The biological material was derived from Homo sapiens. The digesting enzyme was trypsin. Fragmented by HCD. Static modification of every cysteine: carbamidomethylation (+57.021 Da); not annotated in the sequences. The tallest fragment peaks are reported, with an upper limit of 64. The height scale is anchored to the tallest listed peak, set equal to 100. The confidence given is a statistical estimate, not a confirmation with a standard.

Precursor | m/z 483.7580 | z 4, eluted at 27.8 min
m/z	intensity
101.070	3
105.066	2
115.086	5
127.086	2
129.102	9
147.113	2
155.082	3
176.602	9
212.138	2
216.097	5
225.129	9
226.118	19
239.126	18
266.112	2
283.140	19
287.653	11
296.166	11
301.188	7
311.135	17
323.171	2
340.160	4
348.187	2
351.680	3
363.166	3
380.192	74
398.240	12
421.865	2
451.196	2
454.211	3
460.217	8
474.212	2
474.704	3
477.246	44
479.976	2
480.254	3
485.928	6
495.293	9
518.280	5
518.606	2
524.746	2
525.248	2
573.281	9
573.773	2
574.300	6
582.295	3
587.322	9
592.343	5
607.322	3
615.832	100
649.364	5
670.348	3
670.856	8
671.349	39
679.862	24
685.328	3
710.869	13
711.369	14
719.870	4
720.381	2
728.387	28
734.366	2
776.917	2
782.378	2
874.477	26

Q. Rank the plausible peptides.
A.
  PQGPPPQGGNKPQGPPPPGK [99%]

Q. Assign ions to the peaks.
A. 101.070 Imm-Q; 127.086 int. GP-CO; 129.102 y(1)-H2O; 147.113 y(1); 155.082 int. GP; 226.118 b(2); 266.112 b(3)-NH3; 283.140 b(3); 301.188 y(3); 323.171 int. PPQ; 340.160 int. PQGG; 363.166 b(4)-NH3; 380.192 b(4); 398.240 y(4); 460.217 b(5)-NH3; 477.246 b(5); 485.928 y(15)^3; 495.293 y(5); 518.280 y(16)^3; 574.300 b(6); 582.295 int. PQGGNK; 587.322 y(12)^2; 592.343 y(6); 607.322 y(13)-NH3^2; 615.832 y(13)^2; 649.364 y(7); 671.349 y(14)-NH3^2; 679.862 y(14)^2; 685.328 b(7)-NH3; 719.870 y(15)-NH3^2; 728.387 y(15)^2; 776.917 y(16)^2; 874.477 y(9)

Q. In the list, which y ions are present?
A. y1, y3, y4, y5, y6, y7, y9, y12, y13, y14, y15 and y16.